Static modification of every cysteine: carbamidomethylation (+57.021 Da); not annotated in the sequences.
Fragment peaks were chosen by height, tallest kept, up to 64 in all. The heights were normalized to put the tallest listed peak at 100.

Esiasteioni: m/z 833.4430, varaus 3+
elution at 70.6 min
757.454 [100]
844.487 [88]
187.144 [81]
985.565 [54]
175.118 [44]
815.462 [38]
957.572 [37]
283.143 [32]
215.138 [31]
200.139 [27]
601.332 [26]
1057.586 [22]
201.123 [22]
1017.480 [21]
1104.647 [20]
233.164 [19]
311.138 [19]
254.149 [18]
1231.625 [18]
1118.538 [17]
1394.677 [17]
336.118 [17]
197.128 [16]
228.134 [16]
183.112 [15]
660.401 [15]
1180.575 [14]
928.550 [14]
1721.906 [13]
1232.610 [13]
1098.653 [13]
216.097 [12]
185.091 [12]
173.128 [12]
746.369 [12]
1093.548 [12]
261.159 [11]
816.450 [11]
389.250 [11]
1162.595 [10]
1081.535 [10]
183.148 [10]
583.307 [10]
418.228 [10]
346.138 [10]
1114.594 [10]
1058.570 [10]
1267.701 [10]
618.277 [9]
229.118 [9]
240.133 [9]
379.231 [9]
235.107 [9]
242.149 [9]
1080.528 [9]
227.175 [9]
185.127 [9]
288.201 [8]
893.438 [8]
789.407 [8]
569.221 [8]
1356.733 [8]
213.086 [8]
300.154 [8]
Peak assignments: 175.118 = y1, 288.201 = y2, 660.401 = y6, 757.454 = y7, 379.231 = y7(2+), 844.487 = y8, 957.572 = y9, 1104.647 = y10, 1267.701 = y11, 1721.906 = y15, 215.138 = b2, 1118.538 = b10, 1231.625 = b11, 1394.677 = b12, 1162.595 = b21(2+), 197.128 = b2-18, 187.144 = a2, 173.128 = int(LS-28), 183.112 = int(LS-18), 185.091 = int(SP), 185.127 = int(AL), 201.123 = int(LS), 227.175 = int(LI), 229.118 = int(DI), 233.164 = int(FL-28), 261.159 = int(FL), 283.143 = int(YF-28), 311.138 = int(YF), 336.118 = int(YGD), 618.277 = int(PEDIY)
Putative peptide: TIYGDVKPEDIYFLSPSTALIR
Match probability: 0.99
Modified residues: none
Precursor error: -1.3 ppm
Cleavages seen: 11 of 21
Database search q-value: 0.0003
Protein match: RRM domain-containing protein (PHATRDRAFT_42754, B7FPE9)
Precursor neutral mass: 2497.307 Da
Stretches of unproven order: T1-I2, Y3-K7, P8-D10, S17-L20

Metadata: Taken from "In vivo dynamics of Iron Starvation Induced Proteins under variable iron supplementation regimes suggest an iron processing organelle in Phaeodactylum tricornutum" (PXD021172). The sample was prepared from Phaeodactylum tricornutum. Conditions of this sample: material: cells. Protein cleavage by trypsin. MS instrument: Q Exactive Plus.